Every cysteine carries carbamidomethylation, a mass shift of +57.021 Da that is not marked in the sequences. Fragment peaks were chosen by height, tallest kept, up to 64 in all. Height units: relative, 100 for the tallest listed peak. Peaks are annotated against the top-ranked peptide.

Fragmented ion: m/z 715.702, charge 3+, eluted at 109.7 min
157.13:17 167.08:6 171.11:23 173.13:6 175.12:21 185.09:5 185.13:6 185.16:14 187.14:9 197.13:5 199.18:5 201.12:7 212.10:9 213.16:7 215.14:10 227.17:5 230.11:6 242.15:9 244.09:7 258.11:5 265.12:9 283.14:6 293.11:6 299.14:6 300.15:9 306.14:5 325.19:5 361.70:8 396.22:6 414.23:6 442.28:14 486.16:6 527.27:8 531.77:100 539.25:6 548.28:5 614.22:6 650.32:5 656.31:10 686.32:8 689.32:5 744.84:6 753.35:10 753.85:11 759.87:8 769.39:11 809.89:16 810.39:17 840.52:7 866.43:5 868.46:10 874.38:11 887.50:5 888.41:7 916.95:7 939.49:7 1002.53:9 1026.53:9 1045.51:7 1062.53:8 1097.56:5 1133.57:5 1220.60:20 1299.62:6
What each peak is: y1 175.12 | y5++ 361.70 | y9 1062.53 | y9++ 531.77 | y12++ 689.32 | y13++ 753.35 | y14++ 809.89 | y15++ 866.43 | y16++ 916.95 | b2 185.13 | b4 414.23 | y9-NH3 1045.51 | y13-NH3++ 744.84 | b4-H2O 396.22 | b12-NH3 1220.60 | a2 157.13 | internal-GAD 244.09 | internal-DYRI 548.28 | y13++ iso1 753.85 | y14++ iso1 810.39
ID: ALQTLIQEADPGADYRIDR
Estimated probability: 99%
Could also be: none
Formula: C92H149N27O32
Explained intensity: 46%
Bond coverage: 9 of 18
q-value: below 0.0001
Organism: Sparus aurata
Likely also present: AVEYYFASDASAVIEHTNR (3+), giving b2 171.11 | b3 300.15 | y4 527.27 | y5 656.31 | y6 769.39 | y7 868.46 | y8 939.49 | y9 1026.53 | y10 1097.56 | y12 1299.62

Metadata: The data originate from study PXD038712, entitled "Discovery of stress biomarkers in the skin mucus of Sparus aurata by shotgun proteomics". In terms of species, the sample is from Sparus aurata. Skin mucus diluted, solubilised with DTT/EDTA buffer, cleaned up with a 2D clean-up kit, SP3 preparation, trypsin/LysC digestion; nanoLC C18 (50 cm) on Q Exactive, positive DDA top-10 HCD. Sample conditions: material: skin mucus; treatment: hypoxia. The peptides result from digestion with trypsin. Data acquired on Q Exactive.